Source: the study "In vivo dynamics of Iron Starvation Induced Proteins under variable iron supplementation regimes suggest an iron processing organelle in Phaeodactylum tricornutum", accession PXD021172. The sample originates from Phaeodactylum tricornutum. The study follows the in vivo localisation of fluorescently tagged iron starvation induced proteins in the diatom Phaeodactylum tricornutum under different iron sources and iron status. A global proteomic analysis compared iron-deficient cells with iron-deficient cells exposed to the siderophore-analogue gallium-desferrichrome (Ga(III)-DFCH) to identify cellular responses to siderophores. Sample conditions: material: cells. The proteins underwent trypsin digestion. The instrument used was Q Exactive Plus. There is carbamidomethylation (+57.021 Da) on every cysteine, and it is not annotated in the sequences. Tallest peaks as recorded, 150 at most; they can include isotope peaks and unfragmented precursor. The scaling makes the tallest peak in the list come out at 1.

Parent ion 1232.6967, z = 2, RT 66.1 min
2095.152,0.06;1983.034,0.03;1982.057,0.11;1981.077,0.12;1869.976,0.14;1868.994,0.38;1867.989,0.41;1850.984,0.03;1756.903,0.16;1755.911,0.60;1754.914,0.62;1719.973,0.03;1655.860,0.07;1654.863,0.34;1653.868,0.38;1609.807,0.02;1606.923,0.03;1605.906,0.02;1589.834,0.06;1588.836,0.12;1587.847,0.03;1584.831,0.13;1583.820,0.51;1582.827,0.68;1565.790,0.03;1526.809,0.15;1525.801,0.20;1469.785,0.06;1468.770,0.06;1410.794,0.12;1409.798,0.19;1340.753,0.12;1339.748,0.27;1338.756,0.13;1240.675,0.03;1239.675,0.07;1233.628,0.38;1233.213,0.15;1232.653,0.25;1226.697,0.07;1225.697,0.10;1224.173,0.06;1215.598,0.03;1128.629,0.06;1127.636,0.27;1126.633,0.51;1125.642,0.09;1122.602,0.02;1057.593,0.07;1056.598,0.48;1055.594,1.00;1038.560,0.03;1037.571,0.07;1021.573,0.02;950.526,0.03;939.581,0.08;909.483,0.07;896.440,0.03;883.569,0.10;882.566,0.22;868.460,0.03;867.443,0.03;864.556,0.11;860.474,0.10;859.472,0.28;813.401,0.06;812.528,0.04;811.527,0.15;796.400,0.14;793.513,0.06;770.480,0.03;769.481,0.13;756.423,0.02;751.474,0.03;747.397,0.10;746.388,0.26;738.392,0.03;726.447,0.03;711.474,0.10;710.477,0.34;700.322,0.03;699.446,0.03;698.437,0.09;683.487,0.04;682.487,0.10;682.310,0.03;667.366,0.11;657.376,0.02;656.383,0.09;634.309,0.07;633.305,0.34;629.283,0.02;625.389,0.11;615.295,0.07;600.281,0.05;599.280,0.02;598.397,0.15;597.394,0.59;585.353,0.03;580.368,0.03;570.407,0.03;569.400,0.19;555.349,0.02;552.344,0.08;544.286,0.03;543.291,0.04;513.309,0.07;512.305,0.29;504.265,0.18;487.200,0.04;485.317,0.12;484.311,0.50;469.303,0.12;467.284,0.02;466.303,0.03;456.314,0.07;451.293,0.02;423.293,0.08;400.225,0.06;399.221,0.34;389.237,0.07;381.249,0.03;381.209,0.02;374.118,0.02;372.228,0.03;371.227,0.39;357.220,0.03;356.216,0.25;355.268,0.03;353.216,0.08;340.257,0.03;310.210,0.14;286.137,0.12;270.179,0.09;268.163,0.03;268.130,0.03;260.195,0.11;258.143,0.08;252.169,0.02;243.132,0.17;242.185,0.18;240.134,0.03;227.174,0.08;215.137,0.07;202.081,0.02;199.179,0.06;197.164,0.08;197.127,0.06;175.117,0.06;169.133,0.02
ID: IKELIITAGGENVAPVLIEDELK, 0.99
PTMs: none; Elemental formula: C111H190N26O36; Error: -1.9 ppm; Backbone bonds with an ion: 19 of 22; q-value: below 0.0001; Precursor neutral mass: 2463.379 Da
Peak labels:
169.133 → internal PV-CO
197.127 → internal PV
199.179 → internal LI-CO
215.137 → internal IT
227.174 → internal LI
240.134 → internal KE-H2O
242.185 → b2
243.132 → internal EL
258.143 → internal KE
260.195 → y2
268.163 → internal VAP
310.210 → internal PVL
340.257 → internal LII
353.216 → b3-H2O
356.216 → internal ELI
357.220 → internal ELI M+1
371.227 → b3
372.228 → b3 M+1
374.118 → internal EDE
381.249 → internal APVL
389.237 → y3
423.293 → internal PVLI
456.314 → a4
466.303 → b4-H2O
467.284 → b4-NH3
469.303 → internal ELII
484.311 → b4
485.317 → b4 M+1
487.200 → internal IEDE
504.265 → y4
569.400 → a5
570.407 → a5 M+1
580.368 → b5-NH3
597.394 → b5
598.397 → b5 M+1
615.295 → y5-H2O
633.305 → y5
634.309 → y5 M+1
667.366 → internal PVLIED
682.487 → a6
683.487 → a6 M+1
710.477 → b6
711.474 → b6 M+1
746.388 → y6
747.397 → y6 M+1
793.513 → b7-H2O
811.527 → b7
812.528 → b7 M+1
859.472 → y7
860.474 → y7 M+1
864.556 → b8-H2O
882.566 → b8
883.569 → b8 M+1
939.581 → b9
1038.560 → y9-NH3
1055.594 → y9
1056.598 → y9 M+1
1057.593 → y9 M+2
1125.642 → b11
1126.633 → y10
1127.636 → y10 M+1
1224.173 → precursor-NH3 2+
1225.697 → y11
1226.697 → y11 M+1
1338.756 → b13
1339.748 → y12
1340.753 → y12 M+1
1409.798 → b14
1410.794 → b14 M+1
1468.770 → y13
1469.785 → y13 M+1
1525.801 → y14
1526.809 → y14 M+1
1565.790 → y15-NH3
1582.827 → y15
1583.820 → y15 M+1
1584.831 → y15 M+2
1605.906 → b16
1653.868 → y16
1654.863 → y16 M+1
1655.860 → y16 M+2
1754.914 → y17
1755.911 → y17 M+1
1756.903 → y17 M+2
1850.984 → y18-NH3
1867.989 → y18
1868.994 → y18 M+1
1981.077 → y19